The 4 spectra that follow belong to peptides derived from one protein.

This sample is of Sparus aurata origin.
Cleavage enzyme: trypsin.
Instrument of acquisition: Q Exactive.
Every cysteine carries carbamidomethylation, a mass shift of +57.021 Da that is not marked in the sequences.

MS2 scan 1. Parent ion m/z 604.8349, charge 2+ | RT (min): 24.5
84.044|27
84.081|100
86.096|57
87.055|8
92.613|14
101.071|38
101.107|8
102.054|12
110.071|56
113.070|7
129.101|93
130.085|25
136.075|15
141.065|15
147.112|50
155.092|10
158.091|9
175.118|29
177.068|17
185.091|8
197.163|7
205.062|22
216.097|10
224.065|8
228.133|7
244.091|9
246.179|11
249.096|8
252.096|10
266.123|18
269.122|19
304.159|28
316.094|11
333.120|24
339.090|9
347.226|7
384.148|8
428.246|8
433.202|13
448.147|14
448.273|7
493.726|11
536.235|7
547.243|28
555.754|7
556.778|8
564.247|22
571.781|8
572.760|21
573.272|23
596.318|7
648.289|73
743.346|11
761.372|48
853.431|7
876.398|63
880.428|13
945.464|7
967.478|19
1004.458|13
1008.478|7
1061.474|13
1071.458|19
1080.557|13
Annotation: 147.112: y1, 246.179: y2, 347.226: y3, 448.273: y4, 853.431: y7, 967.478: y8, 1080.557: y9, 129.101: y1-H2O, 130.085: y1-NH3, 945.464: b8-H2O, 101.107: a1, 596.318: precursor-NH3^2, 84.044: Imm-Q-NH3, 84.081: Imm-K-NH3, 86.096: Imm-L/I, 87.055: Imm-N, 101.071: Imm-Q, 136.075: Imm-Y
Rank 1: KLNNQYTTVK
P(correct): 99%
Looks chimeric with: M(+15.99)GQDLTNEER (2+, m/z 604.76): 175.118: y1, 205.062: b2, 304.159: y2, 333.120: b3, 433.202: y3, 448.147: b4, 547.243: y4, 648.289: y5, 761.372: y6, 876.398: y7, 1004.458: y8, 1061.474: y9

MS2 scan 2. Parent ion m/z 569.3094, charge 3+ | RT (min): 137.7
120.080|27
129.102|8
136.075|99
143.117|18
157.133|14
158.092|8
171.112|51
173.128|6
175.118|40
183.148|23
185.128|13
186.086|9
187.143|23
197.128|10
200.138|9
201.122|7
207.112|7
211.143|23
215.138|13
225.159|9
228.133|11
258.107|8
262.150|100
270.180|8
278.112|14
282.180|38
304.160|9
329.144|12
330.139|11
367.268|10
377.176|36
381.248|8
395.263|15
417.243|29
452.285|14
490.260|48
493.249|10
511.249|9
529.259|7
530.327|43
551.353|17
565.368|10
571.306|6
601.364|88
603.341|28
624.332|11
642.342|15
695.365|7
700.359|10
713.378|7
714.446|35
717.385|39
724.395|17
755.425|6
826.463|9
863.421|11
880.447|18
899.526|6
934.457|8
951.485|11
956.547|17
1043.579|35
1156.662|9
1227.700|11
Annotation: 175.118: y1, 262.150: y2, 377.176: y3, 490.260: y4, 603.341: y5, 717.385: y6, 880.447: y7, 951.485: y8, 215.138: b2, 571.306: b5, 642.342: b6, 755.425: b7, 826.463: b8, 158.092: y1-NH3, 700.359: y6-NH3, 863.421: y7-NH3, 934.457: y8-NH3, 197.128: b2-H2O, 624.332: b6-H2O, 187.143: a2, 157.133: AL-CO internal, 173.128: TV-CO internal, 185.128: AL internal, 200.138: VQ-CO internal, 201.122: TV internal, 228.133: VQ internal, 258.107: QE internal, 278.112: YN internal, 329.144: QEA internal, 136.075: Imm-Y
Rank 1: ITVQEALAYNLIDSR
P(correct): 99%
Looks chimeric with: VAVPLAISGGQIAILER (3+, m/z 569.68): 171.112: b2, 270.180: b3, 304.160: y2, 417.243: y3, 530.327: y4, 551.353: b6, 601.364: y5, 714.446: y6, 899.526: y8, 956.547: y9, 1043.579: y10, 1156.662: y11, 1227.700: y12

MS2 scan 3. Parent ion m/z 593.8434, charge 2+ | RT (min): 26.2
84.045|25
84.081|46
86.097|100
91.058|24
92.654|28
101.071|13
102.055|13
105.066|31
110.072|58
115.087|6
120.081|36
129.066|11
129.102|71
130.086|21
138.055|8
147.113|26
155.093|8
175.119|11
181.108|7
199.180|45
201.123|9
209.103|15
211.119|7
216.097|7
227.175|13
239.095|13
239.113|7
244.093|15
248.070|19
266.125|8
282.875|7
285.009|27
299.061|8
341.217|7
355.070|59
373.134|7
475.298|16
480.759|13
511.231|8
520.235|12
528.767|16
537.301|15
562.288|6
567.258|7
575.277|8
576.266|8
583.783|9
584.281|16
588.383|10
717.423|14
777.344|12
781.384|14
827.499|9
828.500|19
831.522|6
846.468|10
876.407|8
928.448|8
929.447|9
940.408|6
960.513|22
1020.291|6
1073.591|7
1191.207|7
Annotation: 147.113: y1, 475.298: y4, 588.383: y5, 717.423: y6, 846.468: y7, 960.513: y8, 480.759: y8^2, 1073.591: y9, 537.301: y9^2, 227.175: b2, 341.217: b3, 129.102: y1-H2O, 130.086: y1-NH3, 199.180: a2, 373.134: NEE internal, 84.045: Imm-E-H2O, 84.081: Imm-K-NH3, 86.097: Imm-L/I, 102.055: Imm-E
Rank 1: ILNEEITARK
P(correct): 99%

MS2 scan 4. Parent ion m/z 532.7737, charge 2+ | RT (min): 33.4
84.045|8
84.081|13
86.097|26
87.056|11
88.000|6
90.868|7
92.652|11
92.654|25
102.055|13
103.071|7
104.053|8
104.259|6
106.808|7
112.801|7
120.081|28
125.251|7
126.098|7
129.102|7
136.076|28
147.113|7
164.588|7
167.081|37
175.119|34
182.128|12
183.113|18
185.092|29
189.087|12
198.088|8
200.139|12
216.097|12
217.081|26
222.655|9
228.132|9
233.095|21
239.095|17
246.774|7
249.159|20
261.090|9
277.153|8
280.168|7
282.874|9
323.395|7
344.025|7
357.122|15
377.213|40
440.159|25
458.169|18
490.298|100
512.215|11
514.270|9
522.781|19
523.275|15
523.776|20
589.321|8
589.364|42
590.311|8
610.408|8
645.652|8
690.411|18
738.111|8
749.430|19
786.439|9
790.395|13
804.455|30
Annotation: 175.119: y1, 377.213: y3, 490.298: y4, 589.364: y5, 690.411: y6, 804.455: y7, 261.090: b2, 786.439: y7-H2O, 357.122: b3-H2O, 458.169: b4-H2O, 102.055: a1, 233.095: a2, 84.045: Imm-E-H2O, 86.097: Imm-L/I, 87.056: Imm-N, 104.053: Imm-M
Rank 1: EMNTVITTR
P(correct): 99%

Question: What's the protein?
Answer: Envoplakin-like (LOC115575925, A0A671TZM8).